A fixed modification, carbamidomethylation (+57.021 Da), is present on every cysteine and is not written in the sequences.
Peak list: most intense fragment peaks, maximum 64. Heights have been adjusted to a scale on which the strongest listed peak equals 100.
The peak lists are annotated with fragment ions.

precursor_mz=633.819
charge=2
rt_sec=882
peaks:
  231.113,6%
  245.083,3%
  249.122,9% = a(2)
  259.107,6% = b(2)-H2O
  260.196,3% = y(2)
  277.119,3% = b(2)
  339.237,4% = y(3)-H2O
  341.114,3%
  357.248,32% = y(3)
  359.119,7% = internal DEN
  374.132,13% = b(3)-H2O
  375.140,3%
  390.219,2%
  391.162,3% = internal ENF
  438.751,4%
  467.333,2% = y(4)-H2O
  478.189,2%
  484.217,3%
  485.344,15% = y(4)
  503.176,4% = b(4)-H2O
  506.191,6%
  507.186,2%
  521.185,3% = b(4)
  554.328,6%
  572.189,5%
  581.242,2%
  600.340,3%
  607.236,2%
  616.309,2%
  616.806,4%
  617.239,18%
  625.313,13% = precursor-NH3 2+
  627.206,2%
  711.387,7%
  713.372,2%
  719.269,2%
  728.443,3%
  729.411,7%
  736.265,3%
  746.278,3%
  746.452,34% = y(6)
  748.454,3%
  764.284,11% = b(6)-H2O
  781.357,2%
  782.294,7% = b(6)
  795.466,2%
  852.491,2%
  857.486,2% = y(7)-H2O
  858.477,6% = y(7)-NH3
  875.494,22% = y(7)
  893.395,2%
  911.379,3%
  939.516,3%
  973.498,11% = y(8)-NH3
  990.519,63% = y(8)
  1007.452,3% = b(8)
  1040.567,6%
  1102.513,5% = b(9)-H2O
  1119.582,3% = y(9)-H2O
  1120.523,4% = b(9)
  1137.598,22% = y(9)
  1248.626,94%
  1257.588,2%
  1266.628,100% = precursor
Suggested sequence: EFDENFKPLK, probability 0.50 or EFDENFKPIK, probability 0.50
Mass alone cannot separate the I and L versions.

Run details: The digestion used trypsin. The measurements were made on timsTOF Pro.